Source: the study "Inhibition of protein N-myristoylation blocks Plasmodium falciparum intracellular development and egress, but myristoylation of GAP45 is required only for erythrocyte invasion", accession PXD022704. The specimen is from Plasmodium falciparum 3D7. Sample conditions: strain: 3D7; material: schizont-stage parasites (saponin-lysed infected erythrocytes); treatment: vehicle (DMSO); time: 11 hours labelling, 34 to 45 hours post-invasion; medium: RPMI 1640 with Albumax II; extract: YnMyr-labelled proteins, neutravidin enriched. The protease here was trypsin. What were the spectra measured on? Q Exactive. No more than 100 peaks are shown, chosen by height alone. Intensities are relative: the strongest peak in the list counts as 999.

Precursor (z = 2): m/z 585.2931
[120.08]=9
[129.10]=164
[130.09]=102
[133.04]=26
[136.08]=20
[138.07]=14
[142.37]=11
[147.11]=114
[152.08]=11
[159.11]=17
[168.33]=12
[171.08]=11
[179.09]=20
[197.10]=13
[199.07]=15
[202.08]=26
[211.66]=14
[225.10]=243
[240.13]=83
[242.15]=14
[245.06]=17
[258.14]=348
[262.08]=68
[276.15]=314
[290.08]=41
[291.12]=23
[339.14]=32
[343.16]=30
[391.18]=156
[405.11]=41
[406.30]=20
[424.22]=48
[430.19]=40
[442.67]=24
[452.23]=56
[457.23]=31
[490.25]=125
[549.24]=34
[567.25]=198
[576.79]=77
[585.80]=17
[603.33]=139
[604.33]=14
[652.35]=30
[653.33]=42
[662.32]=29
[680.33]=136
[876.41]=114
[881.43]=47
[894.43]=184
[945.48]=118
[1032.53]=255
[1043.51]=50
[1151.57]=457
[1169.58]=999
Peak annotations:
y1-H2O	129.10
y1-NH3	130.09
y1	147.11
a2	197.10
int SN	202.08
b2	225.10
y2-H2O	258.14
y2	276.15
b3	339.14
int NID	343.16
y3	391.18
int SNID	430.19
b4	452.23
y4	490.25
b5-H2O	549.24
b5	567.25
y5	603.33
y5 isotope	604.33
b6-H2O	662.32
b6	680.33
b8-H2O	876.41
b8	894.43
y8	945.48
y9	1032.53
precursor	1169.58
Assignment: HSNIDIVDEK [99%]
Formula: C49H80N14O19 | Precursor mass error: -0.7 ppm | Explained intensity: 75% | Bond coverage: 9 of 9 | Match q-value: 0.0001 | Protein: Protein kinase, putative (PF3D7_0321400, C0H482) | Taxon: Plasmodium falciparum | Stretches of unproven order: none